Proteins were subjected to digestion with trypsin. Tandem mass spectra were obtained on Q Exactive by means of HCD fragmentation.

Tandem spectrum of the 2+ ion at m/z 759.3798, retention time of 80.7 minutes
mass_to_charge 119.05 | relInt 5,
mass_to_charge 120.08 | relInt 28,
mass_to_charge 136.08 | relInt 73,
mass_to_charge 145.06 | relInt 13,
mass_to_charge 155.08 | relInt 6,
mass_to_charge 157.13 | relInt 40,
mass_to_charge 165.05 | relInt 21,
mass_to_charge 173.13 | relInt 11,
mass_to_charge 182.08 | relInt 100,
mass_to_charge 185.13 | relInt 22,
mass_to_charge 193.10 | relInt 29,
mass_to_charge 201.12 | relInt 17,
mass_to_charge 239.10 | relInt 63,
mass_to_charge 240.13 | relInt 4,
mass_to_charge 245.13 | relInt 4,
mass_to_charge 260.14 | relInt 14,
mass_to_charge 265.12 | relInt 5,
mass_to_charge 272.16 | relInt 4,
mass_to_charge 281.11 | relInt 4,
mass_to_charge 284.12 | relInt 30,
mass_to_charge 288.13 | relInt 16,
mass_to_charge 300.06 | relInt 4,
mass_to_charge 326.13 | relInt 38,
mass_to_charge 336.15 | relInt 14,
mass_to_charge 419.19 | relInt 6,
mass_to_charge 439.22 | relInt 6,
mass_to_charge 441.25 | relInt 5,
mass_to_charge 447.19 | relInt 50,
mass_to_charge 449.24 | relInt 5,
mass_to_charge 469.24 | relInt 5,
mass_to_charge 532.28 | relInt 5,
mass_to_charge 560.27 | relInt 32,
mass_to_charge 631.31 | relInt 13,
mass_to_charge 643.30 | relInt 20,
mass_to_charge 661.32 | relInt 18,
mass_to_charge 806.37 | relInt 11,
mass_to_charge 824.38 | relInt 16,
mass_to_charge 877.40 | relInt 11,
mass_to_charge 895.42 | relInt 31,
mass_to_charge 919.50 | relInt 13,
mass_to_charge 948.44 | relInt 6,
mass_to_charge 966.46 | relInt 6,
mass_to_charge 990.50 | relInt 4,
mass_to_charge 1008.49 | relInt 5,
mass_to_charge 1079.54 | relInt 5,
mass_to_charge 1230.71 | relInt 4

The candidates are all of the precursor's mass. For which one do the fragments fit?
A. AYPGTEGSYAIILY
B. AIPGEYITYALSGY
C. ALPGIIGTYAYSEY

Which one? B, AIPGEYITYALSGY.

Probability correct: 99%
Peaks accounted for: 136.08 [imm(Y)] | 145.06 [internal SG] | 155.08 [internal PG] | 157.13 [a2] | 173.13 [internal LS-CO] | 182.08 [y1] | 185.13 [b2] | 201.12 [internal LS] | 239.10 [y2] | 265.12 [internal TY] | 272.16 [internal ALS] | 284.12 [internal PGE] | 326.13 [y3] | 336.15 [internal TYA] | 439.22 [y4] | 447.19 [internal PGEY] | 449.24 [internal ITYA] | 631.31 [b6] | 661.32 [internal PGEYIT] | 990.50 [b9-H2O] | 1008.49 [b9] | 1079.54 [b10]